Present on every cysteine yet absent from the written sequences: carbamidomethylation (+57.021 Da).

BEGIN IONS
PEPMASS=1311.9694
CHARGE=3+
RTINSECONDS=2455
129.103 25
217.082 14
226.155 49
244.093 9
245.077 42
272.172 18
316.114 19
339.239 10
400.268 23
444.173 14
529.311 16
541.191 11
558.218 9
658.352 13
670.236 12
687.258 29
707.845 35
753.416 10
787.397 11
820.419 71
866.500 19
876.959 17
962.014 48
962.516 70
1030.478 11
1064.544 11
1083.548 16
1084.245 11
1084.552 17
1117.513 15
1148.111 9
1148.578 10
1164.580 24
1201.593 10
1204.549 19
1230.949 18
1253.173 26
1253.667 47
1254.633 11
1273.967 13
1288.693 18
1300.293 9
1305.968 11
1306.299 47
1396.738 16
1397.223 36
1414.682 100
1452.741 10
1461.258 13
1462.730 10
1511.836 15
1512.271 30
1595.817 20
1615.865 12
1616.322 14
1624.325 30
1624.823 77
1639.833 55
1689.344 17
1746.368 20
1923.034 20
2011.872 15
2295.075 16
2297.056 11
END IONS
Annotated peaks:
217.082 → a2+
226.155 → internal-PK
244.093 → internal-NE
245.077 → b2+
272.172 → y2+
316.114 → b3+
339.239 → internal-PLK
400.268 → y3+
444.173 → b4+
529.311 → y4+
541.191 → b5-NH3+
558.218 → b5+
658.352 → y5+
670.236 → b6-NH3+
687.258 → b6+
707.845 → y13++
787.397 → y6+
820.419 → y15++
876.959 → y16++
962.014 → y18++
962.516 → y18++ isotope
1030.478 → y9+
1117.513 → y10+
1148.111 → y21++
1204.549 → y11+
1253.173 → y23++
1253.667 → y23++ isotope
1288.693 → y24++
1305.968 → precursor-H2O+++
1306.299 → precursor-NH3+++
1396.738 → y26++
1414.682 → y13+
1452.741 → y27-NH3++
1461.258 → y27++
1595.817 → y30++
1624.325 → y31++
1624.823 → y31++ isotope
1639.833 → y15+
1923.034 → y18+
2011.872 → b19+
2295.075 → b22+
ID: DEAQNEGPATESEAPLKEDGLLPKPLSSGGEEEEKPR - 99%
Mods: none; Molecular formula: C165H265N45O66; Monoisotopic mass: 3932.8763 Da; Error: +2.6 ppm; Protein match: Cell cycle and apoptosis regulator protein 2 (CCAR2, Q8N163); Protein positions: 600-636; Residues whose order the peaks leave open: D1-E2, P8-T10, S12-E13, P15-L16, K17-D19, G20-L21, P23-K24, P25-L26, G29-E31, P36-R37

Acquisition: This sample is of Homo sapiens origin. The digesting enzyme was trypsin. Fragmentation by HCD.